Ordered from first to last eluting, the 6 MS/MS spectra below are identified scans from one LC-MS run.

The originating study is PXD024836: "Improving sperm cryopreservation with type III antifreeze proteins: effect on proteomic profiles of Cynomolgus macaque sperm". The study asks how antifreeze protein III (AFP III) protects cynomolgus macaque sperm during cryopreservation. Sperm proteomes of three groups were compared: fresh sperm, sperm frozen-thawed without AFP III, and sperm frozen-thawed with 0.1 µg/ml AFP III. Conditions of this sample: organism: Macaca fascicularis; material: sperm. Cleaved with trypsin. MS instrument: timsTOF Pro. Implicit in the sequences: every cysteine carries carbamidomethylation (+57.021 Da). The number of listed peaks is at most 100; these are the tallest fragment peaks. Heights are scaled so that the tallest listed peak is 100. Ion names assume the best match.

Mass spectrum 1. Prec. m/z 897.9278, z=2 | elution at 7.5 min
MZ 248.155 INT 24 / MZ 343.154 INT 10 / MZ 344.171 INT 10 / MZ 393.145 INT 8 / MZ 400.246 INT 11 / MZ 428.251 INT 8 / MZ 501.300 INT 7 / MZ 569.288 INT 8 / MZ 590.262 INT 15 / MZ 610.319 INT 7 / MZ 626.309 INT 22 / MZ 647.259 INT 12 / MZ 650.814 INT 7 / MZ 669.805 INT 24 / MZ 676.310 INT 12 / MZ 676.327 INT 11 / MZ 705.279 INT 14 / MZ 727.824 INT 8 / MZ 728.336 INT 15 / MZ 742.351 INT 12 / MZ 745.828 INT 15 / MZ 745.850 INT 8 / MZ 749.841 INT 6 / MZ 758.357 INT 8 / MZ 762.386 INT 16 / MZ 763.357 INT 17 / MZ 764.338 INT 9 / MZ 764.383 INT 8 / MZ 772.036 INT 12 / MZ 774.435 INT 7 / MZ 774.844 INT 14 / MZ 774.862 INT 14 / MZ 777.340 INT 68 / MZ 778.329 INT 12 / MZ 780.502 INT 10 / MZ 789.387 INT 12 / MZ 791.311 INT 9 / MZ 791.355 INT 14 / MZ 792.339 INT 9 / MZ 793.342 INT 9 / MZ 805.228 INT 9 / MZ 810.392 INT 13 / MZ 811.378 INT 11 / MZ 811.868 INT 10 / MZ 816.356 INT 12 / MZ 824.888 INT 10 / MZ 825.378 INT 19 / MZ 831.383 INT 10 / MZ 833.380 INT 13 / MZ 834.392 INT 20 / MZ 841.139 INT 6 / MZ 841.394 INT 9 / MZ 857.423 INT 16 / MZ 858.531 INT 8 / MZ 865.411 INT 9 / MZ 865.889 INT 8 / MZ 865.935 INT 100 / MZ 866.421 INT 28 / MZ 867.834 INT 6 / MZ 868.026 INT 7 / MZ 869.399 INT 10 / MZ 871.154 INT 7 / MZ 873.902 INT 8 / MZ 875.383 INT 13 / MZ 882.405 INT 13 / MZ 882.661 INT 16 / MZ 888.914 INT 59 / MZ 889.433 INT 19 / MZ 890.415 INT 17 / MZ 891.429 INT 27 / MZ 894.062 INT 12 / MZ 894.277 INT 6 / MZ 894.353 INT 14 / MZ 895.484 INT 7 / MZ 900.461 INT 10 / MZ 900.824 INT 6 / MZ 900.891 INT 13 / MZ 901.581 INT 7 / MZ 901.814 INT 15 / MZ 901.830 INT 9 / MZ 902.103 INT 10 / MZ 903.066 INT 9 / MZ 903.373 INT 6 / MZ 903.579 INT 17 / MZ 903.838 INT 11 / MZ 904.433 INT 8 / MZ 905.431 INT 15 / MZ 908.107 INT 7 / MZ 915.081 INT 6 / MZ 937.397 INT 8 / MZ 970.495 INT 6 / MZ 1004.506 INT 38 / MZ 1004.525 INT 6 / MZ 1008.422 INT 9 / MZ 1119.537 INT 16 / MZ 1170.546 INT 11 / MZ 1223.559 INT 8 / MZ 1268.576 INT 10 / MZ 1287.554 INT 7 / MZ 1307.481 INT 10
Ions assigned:
y2+	248.155
b4+	428.251
y5+	569.288
y6+	626.309
b6+	676.327
y7+	763.357
y14++	777.340
b7+	791.355
b15-NH3++	816.356
b15++	824.888
y15++	841.394
prec-CH4SO++	865.935
prec-H2O++	888.914
prec-NH3++	889.433
y8+	891.429
b8+	904.433
y9+	1004.525
y10+	1119.537
Matches:
1. LKGETM(+15.99)DLQHGSSFTK (0.99)
Mods: oxidation on M6
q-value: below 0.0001

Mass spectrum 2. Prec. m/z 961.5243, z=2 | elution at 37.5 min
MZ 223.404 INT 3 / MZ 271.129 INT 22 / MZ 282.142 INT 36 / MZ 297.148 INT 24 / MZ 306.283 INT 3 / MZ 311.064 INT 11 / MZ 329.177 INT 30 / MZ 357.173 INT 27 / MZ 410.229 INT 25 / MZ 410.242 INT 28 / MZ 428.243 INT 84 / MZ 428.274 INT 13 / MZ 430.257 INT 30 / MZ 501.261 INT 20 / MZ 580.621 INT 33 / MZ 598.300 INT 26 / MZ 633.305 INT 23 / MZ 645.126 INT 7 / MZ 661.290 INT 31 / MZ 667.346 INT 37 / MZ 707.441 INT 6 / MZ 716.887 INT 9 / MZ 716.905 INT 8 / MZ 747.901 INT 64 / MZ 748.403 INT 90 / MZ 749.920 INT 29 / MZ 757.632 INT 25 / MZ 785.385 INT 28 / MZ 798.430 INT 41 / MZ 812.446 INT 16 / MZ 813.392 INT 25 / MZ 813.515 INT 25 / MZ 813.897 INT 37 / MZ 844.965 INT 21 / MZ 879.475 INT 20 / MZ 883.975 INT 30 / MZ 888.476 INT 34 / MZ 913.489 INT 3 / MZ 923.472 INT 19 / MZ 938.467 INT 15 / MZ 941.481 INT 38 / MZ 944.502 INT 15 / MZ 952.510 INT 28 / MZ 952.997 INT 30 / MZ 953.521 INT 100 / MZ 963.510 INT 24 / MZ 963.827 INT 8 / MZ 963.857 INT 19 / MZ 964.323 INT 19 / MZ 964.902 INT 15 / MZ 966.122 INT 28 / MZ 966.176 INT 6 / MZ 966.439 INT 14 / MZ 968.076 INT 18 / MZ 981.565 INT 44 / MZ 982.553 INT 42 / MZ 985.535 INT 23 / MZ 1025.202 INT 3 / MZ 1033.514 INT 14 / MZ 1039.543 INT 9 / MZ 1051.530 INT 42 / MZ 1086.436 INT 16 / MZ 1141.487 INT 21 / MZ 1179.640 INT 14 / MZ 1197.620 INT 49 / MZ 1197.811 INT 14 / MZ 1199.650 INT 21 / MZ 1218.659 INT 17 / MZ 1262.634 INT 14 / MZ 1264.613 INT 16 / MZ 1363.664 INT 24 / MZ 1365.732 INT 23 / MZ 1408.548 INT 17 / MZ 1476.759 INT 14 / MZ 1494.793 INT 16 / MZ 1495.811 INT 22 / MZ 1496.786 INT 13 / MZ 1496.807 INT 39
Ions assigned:
internal-GGLT	329.177
b5-H2O+	410.242
b5+	428.243
y14++	747.901
y14++ M+1	748.403
y15++	798.430
b9+	812.446
b18-H2O++	879.475
b18++	888.476
a10+	913.489
b10-H2O+	923.472
b10+	941.481
prec-H2O++	952.510
prec-NH3++	952.997
y9+	981.565
y11-H2O+	1179.640
y11+	1197.620
b13+	1262.634
b14+	1363.664
b15+	1476.759
y14+	1494.793
Matches:
1. VGGLTPSLSEPHSTLVTVK (0.90)
Mods: none
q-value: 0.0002

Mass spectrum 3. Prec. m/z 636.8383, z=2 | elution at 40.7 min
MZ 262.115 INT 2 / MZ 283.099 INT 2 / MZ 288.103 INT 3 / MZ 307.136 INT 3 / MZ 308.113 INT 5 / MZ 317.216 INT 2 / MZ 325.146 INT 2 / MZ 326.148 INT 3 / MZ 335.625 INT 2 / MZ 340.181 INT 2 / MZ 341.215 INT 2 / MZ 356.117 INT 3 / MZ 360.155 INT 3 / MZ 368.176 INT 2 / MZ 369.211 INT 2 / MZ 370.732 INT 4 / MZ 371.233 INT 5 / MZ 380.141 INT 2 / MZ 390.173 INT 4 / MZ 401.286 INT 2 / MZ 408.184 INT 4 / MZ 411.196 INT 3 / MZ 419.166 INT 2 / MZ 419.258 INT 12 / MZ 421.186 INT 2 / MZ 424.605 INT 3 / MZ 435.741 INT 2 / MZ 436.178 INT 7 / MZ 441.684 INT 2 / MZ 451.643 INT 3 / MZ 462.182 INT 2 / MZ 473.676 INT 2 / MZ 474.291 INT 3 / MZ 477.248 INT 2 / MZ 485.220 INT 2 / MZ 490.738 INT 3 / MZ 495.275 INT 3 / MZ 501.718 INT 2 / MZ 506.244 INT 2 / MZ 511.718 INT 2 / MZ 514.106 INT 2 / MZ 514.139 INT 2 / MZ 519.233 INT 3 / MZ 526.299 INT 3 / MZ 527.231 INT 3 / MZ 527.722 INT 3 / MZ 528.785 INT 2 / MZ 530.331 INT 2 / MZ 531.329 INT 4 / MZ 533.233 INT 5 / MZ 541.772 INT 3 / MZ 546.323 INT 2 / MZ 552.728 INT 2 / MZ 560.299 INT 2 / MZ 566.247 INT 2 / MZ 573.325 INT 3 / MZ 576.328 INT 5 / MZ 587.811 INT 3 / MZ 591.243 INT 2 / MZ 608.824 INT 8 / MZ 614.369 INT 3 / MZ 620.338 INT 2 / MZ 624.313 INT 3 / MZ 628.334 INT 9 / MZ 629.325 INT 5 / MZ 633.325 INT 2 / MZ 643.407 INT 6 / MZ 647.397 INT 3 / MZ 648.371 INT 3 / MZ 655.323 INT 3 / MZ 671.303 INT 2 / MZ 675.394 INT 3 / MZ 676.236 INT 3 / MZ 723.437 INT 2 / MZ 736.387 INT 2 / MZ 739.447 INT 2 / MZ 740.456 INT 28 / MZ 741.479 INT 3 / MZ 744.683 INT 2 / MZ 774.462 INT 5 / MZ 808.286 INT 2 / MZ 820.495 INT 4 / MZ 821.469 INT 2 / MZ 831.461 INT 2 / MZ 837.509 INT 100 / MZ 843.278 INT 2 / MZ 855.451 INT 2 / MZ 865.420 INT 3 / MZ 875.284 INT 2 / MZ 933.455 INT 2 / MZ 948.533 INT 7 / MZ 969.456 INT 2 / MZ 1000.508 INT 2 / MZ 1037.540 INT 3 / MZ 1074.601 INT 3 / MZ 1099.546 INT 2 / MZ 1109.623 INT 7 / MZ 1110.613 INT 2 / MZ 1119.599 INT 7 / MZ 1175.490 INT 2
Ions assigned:
internal-PIE	340.181
y6++	370.732
y3+	401.286
a4+	408.184
y7++	419.258
b4+	436.178
y8-H2O++	474.291
y4+	530.331
b5+	533.233
prec-NH3++	628.334
y5+	643.407
y6-NH3+	723.437
y6+	740.456
y7-NH3+	820.495
y7+	837.509
y8-NH3+	948.533
y10+	1109.623
Matches:
1. YGSQPPIELLR (0.90)
Mods: none
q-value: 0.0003

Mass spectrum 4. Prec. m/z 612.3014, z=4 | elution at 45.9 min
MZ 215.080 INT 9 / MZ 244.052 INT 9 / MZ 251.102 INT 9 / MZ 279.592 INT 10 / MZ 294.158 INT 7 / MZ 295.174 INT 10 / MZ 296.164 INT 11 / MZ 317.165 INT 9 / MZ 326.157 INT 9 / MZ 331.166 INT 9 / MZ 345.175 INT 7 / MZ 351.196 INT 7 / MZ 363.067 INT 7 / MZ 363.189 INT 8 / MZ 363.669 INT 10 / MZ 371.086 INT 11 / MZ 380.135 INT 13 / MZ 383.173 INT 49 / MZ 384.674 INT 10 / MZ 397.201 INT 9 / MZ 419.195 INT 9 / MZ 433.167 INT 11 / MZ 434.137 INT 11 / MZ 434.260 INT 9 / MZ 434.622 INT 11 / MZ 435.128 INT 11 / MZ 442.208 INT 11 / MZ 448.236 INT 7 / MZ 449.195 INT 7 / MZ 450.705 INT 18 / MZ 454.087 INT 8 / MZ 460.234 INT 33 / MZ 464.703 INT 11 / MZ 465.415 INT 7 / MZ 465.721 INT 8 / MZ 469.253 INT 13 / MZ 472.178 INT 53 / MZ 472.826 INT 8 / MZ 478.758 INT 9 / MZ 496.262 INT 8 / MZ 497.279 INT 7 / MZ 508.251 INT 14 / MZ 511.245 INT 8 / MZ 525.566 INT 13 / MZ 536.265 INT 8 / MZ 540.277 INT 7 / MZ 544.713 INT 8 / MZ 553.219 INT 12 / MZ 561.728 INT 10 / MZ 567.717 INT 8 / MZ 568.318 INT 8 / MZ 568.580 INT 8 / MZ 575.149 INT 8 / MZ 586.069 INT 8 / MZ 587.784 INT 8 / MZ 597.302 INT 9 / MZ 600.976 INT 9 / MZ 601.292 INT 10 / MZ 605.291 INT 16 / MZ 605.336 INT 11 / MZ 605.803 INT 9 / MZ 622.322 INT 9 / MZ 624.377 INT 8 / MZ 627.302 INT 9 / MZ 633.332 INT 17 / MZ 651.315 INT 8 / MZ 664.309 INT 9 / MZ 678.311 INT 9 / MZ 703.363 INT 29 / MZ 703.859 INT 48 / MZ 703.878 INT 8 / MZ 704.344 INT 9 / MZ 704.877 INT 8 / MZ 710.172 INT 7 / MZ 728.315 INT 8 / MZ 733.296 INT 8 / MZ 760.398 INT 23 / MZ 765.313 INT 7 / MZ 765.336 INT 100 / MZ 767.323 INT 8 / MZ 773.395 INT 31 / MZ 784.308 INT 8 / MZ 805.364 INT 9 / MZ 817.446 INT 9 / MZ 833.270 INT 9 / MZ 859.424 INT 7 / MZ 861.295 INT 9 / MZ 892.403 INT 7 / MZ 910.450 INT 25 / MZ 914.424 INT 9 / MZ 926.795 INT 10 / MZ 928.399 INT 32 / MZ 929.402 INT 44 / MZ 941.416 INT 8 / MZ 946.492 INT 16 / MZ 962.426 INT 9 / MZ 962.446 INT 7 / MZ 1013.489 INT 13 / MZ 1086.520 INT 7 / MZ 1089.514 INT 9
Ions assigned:
y3-H2O+	345.175
b7++	383.173
b4+	448.236
y4+	460.234
b8++	464.703
internal-PGMAD	472.178
y9-H2O++	511.245
internal-PVAVEH	633.332
y13++	703.363
y13++ M+1	703.859
b7+	765.336
y7+	773.395
y8+	910.450
b8+	928.399
Matches:
1. RHPGMADYIPVAVEHAIEPDTK (0.90)
Mods: none
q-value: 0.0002

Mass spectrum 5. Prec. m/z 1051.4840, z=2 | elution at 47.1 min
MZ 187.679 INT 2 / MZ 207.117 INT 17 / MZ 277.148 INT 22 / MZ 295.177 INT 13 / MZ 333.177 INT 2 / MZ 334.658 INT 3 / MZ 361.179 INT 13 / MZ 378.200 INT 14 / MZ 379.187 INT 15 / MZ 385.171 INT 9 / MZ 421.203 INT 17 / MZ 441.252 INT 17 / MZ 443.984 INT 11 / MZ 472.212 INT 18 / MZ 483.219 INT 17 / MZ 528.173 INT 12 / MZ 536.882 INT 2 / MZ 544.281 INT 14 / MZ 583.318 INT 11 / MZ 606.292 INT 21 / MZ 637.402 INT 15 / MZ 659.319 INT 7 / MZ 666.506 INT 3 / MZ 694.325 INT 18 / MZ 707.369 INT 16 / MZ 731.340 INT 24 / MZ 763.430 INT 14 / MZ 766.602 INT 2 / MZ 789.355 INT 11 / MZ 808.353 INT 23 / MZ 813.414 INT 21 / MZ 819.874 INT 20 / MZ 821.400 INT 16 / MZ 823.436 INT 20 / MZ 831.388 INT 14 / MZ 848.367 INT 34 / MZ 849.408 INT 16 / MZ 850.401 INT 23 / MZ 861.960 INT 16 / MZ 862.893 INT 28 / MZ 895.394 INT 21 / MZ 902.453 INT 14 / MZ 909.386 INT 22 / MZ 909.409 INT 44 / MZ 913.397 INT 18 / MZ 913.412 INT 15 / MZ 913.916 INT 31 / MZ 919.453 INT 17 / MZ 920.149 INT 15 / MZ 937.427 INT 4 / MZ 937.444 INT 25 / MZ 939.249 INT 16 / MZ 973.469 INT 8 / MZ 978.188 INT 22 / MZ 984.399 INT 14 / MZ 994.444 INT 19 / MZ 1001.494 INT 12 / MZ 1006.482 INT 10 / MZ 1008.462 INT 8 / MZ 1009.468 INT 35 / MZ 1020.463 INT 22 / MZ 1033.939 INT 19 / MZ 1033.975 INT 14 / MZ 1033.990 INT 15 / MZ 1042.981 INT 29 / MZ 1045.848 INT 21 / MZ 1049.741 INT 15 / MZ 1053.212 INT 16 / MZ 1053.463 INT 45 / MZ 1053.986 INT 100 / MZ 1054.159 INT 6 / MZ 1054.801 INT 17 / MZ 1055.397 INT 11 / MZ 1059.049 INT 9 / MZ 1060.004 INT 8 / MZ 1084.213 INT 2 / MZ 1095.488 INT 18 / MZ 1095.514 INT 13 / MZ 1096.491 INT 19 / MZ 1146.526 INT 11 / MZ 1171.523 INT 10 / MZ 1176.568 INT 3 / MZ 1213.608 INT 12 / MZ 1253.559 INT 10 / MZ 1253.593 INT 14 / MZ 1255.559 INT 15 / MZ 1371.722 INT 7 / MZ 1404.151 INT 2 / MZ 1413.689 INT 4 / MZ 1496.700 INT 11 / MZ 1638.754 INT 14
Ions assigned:
b2+	277.148
b3+	378.200
b5-H2O+	544.281
y5+	606.292
y7+	808.353
b7-H2O+	831.388
b7+	849.408
y16++	862.893
y8+	909.409
y17++	913.412
y17++ M+1	913.916
y9+	1008.462
prec-NH3++	1042.981
y10+	1095.514
y12+	1253.593
b14+	1496.700
Matches:
1. IYTSPTWSASVTDSSWSAR (0.90)
Mods: none
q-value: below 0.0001

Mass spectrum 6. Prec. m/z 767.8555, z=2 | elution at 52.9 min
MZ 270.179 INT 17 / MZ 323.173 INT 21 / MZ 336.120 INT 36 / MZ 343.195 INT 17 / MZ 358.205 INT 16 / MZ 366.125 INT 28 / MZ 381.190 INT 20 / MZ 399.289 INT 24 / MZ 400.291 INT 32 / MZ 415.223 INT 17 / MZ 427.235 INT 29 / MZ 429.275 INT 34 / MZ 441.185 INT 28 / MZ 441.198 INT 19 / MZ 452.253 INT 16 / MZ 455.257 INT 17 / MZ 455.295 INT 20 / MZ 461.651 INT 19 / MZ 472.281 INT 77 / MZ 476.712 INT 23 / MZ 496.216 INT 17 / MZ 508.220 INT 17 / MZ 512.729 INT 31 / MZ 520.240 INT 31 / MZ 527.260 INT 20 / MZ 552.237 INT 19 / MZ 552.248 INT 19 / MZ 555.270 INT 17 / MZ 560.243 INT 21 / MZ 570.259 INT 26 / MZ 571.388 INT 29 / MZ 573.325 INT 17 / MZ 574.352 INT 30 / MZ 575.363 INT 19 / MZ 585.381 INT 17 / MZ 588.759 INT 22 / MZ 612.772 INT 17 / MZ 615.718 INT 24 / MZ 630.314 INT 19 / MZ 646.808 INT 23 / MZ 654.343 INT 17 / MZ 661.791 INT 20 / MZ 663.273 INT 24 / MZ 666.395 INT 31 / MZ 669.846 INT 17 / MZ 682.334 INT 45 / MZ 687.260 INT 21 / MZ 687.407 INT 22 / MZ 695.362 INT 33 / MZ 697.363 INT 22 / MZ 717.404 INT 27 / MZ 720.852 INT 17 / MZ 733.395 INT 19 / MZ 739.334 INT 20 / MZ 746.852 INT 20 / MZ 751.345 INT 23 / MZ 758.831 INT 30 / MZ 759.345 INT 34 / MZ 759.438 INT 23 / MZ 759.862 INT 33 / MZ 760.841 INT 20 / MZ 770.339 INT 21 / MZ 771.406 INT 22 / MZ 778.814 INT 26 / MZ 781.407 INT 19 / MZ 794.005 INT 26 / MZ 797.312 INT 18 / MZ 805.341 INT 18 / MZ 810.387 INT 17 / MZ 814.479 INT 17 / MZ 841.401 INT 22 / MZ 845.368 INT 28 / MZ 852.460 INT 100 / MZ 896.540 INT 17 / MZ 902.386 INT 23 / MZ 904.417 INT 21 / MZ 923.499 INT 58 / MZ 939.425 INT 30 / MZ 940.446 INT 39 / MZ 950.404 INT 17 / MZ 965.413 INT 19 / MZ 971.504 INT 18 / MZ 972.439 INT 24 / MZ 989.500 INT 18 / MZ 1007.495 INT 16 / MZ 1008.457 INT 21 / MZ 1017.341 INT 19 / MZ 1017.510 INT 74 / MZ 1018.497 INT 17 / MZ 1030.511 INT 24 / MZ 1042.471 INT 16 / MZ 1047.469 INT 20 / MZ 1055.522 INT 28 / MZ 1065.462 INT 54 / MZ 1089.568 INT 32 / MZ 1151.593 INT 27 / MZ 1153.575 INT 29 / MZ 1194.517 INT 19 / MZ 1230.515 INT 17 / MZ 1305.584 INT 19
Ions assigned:
b3+	270.179
y3-H2O+	366.125
b5-H2O+	452.253
b7+	695.362
prec-NH3++	759.345
b8+	810.387
b9+	939.425
y8-H2O+	950.404
y9-H2O+	1047.469
y9+	1065.462
b11+	1151.593
y10+	1194.517
Matches:
1. VLGAEPQDEIVYDS (0.90)
Mods: none
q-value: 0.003